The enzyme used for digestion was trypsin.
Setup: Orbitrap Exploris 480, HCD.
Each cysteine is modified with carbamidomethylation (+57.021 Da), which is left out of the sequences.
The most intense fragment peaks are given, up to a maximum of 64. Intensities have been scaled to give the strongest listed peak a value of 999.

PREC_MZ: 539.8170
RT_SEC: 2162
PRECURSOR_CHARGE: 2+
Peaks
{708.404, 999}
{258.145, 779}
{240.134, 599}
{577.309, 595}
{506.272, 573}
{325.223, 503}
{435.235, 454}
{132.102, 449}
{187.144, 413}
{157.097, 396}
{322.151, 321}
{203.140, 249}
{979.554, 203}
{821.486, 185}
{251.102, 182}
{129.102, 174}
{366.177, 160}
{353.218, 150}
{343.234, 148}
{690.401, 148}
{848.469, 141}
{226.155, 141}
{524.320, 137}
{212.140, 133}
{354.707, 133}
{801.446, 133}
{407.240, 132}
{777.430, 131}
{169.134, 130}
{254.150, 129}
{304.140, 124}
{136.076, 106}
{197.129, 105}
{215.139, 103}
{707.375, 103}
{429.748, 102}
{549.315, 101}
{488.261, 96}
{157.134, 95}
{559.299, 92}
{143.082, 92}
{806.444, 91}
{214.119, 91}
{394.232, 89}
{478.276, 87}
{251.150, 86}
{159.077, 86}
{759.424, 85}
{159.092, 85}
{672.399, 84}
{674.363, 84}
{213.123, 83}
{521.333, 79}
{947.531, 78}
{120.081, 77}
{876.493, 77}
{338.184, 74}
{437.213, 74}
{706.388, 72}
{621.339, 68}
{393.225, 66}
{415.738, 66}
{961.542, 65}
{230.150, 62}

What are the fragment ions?
- y1, 132.102
- y2, 203.140
- y5, 524.320
- y7, 708.404
- y7²⁺, 354.707
- y8, 821.486
- y10, 979.554
- b2, 157.097
- b3, 258.145
- b9, 876.493
- b10, 947.531
- y7-H2O, 690.401
- y10-H2O, 961.542
- b3-H2O, 240.134
- b4-H2O, 353.218
- b7-H2O, 674.363
- b8-H2O²⁺, 394.232
- b9-H2O²⁺, 429.748
- a2, 129.102
- a3, 230.150
- int AA, 143.082
- int GT, 159.077
- int TL-CO, 187.144
- int TL-H2O, 197.129
- int TL, 215.139
- int HL, 251.150
- int PSH-H2O, 304.140
- int PSH, 322.151
- int SHL, 338.184
- int HLAA, 393.225
- int LPSH, 435.235
- int PSHLA, 506.272
- int PSHLAA, 577.309

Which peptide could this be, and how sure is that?
1) VGTLPSHLAAL - 99%

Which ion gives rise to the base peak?
The peak at m/z 708.404 is assigned to y7, which represents the last 7 residues (PSHLAAL), charge 1+.